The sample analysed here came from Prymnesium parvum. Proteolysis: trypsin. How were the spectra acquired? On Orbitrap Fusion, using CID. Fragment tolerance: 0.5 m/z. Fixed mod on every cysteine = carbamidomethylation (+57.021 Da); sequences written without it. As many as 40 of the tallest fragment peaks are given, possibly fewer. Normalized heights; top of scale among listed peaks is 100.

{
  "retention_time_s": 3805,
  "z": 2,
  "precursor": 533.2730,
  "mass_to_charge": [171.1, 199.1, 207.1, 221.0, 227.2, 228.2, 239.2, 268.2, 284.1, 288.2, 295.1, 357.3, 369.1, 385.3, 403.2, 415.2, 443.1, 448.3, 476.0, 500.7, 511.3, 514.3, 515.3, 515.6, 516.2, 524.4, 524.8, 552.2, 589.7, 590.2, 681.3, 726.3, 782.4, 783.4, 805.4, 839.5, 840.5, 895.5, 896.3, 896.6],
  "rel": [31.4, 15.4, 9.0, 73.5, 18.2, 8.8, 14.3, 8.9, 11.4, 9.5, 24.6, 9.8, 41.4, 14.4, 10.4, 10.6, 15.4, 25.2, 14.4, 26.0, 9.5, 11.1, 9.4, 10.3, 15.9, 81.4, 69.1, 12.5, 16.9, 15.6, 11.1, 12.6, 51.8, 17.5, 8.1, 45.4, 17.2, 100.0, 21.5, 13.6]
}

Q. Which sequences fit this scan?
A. AVLTEFEEK
Match confidence: probable
Other candidates: none in contention

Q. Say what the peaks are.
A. 552.2 y4, 681.3 y5, 782.4 y6, 895.5 y7, 448.3 y7++, 171.1 b2, 284.1 b3, 385.3 b4, 514.3 b5, 524.4 parent-H2O++, 783.4 y6 13C